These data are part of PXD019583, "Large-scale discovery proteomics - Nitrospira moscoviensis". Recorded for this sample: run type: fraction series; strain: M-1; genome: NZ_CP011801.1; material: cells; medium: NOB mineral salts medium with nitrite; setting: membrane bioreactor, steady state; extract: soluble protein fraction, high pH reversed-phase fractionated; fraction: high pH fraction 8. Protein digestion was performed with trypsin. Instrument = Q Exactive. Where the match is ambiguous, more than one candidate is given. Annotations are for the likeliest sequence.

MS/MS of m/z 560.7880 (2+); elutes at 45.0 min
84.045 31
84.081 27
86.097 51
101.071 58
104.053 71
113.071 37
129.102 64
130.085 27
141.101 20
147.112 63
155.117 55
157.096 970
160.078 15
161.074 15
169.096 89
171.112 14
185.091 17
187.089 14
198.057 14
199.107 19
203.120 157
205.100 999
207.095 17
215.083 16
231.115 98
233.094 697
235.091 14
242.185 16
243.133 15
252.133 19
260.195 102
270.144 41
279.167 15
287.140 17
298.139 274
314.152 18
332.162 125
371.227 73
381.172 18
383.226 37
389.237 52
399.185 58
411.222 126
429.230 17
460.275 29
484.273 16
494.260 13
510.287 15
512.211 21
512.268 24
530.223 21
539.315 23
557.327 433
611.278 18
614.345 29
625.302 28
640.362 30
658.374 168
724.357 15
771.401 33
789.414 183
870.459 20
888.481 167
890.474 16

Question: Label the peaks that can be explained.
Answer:
84.045 → immonium E-H2O
84.081 → immonium K-NH3
86.097 → immonium L/I
104.053 → immonium M
129.102 → y1-H2O+
130.085 → y1-NH3+
141.101 → internal-PA-CO
147.112 → y1+
169.096 → internal-PA
171.112 → internal-TP-CO
199.107 → internal-TP
203.120 → internal-MV-CO
205.100 → a2+
215.083 → b2-H2O+
231.115 → internal-MV
233.094 → b2+
242.185 → y2-H2O+
243.133 → internal-EL
252.133 → internal-TPA-H2O
260.195 → y2+
270.144 → internal-TPA
279.167 → y5++
298.139 → internal-PAE
314.152 → b3-H2O+
332.162 → b3+
371.227 → y3-H2O+
389.237 → y3+
399.185 → internal-TPAE
411.222 → internal-PAEL
460.275 → y4+
539.315 → y5-H2O+
557.327 → y5+
640.362 → y6-H2O+
658.374 → y6+
771.401 → y7-H2O+
789.414 → y7+
888.481 → y8+

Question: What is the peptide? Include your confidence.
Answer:
1. TMVMTPAELK - very strong, 99%

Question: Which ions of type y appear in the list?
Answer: y1, y2, y3, y4, y5, y6, y7 and y8.

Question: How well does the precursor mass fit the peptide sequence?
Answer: The error is -4.8 ppm relative to the theoretical m/z of 560.7907.

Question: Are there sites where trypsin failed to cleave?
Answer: Missed sites: 0.

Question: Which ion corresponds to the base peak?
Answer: The peak at m/z 205.100 is the ion a2+, which here means the first 2 residues (TM), charge 1+, minus CO.